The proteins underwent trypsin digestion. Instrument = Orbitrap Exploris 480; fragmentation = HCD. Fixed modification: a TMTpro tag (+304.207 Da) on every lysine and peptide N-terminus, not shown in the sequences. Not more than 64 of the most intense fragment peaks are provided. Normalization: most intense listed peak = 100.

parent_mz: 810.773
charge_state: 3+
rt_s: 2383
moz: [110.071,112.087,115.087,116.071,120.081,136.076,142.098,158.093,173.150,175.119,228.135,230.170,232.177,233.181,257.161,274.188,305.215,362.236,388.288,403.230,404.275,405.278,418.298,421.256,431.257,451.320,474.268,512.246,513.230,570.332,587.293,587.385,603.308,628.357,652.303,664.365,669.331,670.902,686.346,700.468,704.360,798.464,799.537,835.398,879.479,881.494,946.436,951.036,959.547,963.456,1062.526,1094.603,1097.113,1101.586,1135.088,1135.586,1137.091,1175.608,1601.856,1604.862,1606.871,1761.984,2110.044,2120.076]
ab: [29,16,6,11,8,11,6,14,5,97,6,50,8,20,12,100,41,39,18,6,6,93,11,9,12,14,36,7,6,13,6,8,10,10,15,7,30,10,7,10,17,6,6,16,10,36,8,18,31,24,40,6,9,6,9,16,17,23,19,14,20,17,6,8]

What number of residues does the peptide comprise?
Residues: 16.

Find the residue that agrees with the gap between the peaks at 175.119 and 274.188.
The peaks are 99.069 apart, matching valine (V) with residue mass 99.068.

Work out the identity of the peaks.
y1 +R 175.119
y2 +V 274.188
y3 +E 403.230
y4 +A 474.268
y5 +E 603.308
y6 +T 704.360
y7 +M 835.398
y8 +Q 963.456
y9 +V 1062.526
y10 +I 1175.608
y13 +PGK 1761.984
y13^2 881.494
y14^2 +R 959.547
b1 +G 362.236
b2 +C(+47.98) 513.230
b3 +R 669.331
b6^2 +PGK 628.357
b9^2 +IVQ 798.464
y1-NH3 158.093
y2-NH3 257.161
y6-H2O 686.346
y8-NH3 946.436
y14-NH3^2 951.036
b3-NH3 652.303
int(VQ) 228.135
int(PGK) 587.385
int(PGKI) 700.468
int(PGKIV) 799.537
Imm-R-NH3 112.087
tag ion 305.215

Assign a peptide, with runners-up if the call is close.
GC(+47.98)RPGKIVQMTEAEVR - probable

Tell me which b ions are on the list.
b1, b2, b3, b6 and b9.

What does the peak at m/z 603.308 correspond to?
m/z 603.308 is assigned as y5, that is, the last 5 residues (EAEVR), charge 1+.

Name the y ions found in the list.
y1, y2, y3, y4, y5, y6, y7, y8, y9, y10, y13 and y14.